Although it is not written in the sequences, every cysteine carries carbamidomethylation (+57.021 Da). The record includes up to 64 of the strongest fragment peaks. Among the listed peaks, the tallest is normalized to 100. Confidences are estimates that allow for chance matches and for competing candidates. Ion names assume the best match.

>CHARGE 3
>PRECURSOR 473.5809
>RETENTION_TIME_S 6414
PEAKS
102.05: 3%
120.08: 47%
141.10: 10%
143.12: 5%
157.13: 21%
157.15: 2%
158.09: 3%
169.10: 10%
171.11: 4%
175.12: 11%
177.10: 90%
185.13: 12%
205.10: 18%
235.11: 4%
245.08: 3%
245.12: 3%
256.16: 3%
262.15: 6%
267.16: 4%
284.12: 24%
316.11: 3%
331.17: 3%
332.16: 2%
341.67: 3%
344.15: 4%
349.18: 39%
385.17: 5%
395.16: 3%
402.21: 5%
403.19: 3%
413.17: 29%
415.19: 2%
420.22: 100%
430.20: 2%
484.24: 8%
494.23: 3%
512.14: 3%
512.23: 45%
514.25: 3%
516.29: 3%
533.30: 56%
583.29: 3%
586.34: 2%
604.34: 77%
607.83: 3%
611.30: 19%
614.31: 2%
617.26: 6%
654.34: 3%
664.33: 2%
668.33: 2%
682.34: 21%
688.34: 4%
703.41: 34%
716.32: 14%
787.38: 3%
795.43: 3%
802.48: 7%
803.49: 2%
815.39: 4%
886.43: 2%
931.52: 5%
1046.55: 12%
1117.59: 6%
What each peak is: y1 +R = 175.12 | y2 +S = 262.15 | y3 +S = 349.18 | y4 +A = 420.22 | y5 +L = 533.30 | y5++ = 267.16 | y6 +A = 604.34 | y7 +V = 703.41 | y8 +V = 802.48 | y9 +E = 931.52 | y10 +D = 1046.55 | y11 +A = 1117.59 | y12++ +P = 607.83 | b2 +GF = 205.10 | b6 = 617.26 | b7 +V = 716.32 | b8 +V = 815.39 | b9 +A = 886.43 | y1-NH3 = 158.09 | y2-NH3 = 245.12 | y3-H2O = 331.17 | y3-NH3 = 332.16 | y4-H2O = 402.21 | y4-NH3 = 403.19 | a2 = 177.10 | internal-PA-CO = 141.10 | internal-VA-CO = 143.12 | internal-AL-CO = 157.13 | internal-PA = 169.10 | internal-VA = 171.11 | internal-AL = 185.13 | internal-DE = 245.08 | internal-ALA = 256.16 | internal-PAD = 284.12 | internal-ADE = 316.11 | internal-DEV = 344.15 | internal-PADE = 413.17 | internal-PADEV = 512.23 | internal-PADEVV = 611.30 | E immonium = 102.05 | F immonium = 120.08
Assignment: GFPADEVVALASSR (confidence 99%)
Modified residues: none
Elemental formula: C62H99N17O21
Monoisotopic mass: 1417.7201 Da
Precursor error: +0.5 ppm
Explained intensity: 89%
Precursor neutral mass: 1417.721 Da

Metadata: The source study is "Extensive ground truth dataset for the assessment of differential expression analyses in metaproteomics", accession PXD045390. Enzyme: trypsin. Data were collected with HCD fragmentation on Orbitrap Exploris 480.